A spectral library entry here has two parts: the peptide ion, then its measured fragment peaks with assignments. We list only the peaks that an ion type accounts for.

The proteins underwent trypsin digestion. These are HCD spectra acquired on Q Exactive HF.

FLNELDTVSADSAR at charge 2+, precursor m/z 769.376
	120.081|0.67 immonium F
	175.119|0.28 y1
	183.113|0.12 internal TV-18
	201.123|0.12 internal TV
	216.098|0.13 internal NE-28
	226.083|0.11 internal NE-18
	228.135|0.10 internal LN
	233.165|0.60 a2
	244.093|0.35 internal NE
	261.159|0.29 b2
	333.188|0.27 y3
	357.176|0.24 internal LNE
	375.202|0.20 b3
	504.246|0.17 b4
	519.252|0.08 y5
	606.285|0.59 y6
	806.401|0.45 y8
	921.429|1.00 y9
	1034.510|0.59 y10
	1163.553|0.22 y11
	1277.599|0.38 y12
Probability correct: 0.99

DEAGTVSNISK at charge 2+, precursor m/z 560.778
	129.102|1.00 y1-18
	130.086|0.23 y1-17
	147.113|0.34 y1
	217.082|0.62 a2
	245.076|0.74 b2
	548.305|0.21 y5
	551.771|0.13 prec-18^2+
	647.359|0.22 y6
	805.438|0.31 y8
	876.482|0.35 y9
Probability correct: 0.99

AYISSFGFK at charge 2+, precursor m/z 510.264
	120.081|0.24 immonium F
	129.102|0.20 y1-18
	130.087|0.10 y1-17
	136.076|0.95 immonium Y
	147.113|0.16 y1
	173.128|0.08 internal IS-28
	201.123|0.12 internal IS
	207.113|1.00 a2
	235.108|0.34 b2
	292.129|0.04 internal SFG
	294.183|0.09 y2
	351.203|0.16 y3
	585.305|0.17 y5
	672.335|0.63 y6
	785.420|0.57 y7
Probability correct: 0.99

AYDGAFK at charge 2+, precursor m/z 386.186
	120.081|0.18 immonium F
	129.102|0.29 y1-18
	130.086|0.11 y1-17
	136.076|1.00 immonium Y
	147.112|0.18 y1
	207.113|0.62 a2
	235.107|0.06 b2
	294.181|0.21 y2
	422.239|0.25 y4
	537.266|0.40 y5
	700.331|0.15 y6
Probability correct: 0.99